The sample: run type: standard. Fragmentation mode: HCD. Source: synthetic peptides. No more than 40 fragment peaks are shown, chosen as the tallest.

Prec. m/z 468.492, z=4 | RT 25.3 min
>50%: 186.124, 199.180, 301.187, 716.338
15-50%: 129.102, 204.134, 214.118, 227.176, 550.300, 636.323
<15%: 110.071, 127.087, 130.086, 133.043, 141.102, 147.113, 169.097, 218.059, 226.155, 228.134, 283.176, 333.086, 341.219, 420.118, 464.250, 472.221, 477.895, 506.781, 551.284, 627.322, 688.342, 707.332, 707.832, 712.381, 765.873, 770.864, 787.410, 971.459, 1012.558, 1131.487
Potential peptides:
1. LINVC[Carbamidomethyl]GDSPKVHSYPGK (99%)
Mods: carbamidomethylation on C5 | Monoisotopic mass: 1869.9407 Da | Share of listed intensity explained: 91% | Bond coverage: 13 of 16 | Measured neutral mass: 1869.939 Da | Stretches of unproven order: G6-D7, P9-K10
What each peak is:
mz,ion
110.071,imm(H)
129.102,y1-H2O
130.086,y1-NH3
133.043,imm(C(cam))
147.113,y1
186.124,y2-H2O
199.180,a2
204.134,y2
214.118,int NV
218.059,int C[Carbamidomethyl]G
226.155,int PK
227.176,b2
228.134,int IN
283.176,y3-H2O
301.187,y3
333.086,int C[Carbamidomethyl]GD
341.219,b3
420.118,int C[Carbamidomethyl]GDS
464.250,y4
477.895,y13+++
506.781,y9++
550.300,y10++
551.284,y5
627.322,y12-H2O++
636.323,y12++
688.342,y6
707.332,y13-H2O++
707.832,y13-NH3++
712.381,int PKVHSY
716.338,y13++
765.873,y14++
787.410,y7
1012.558,y9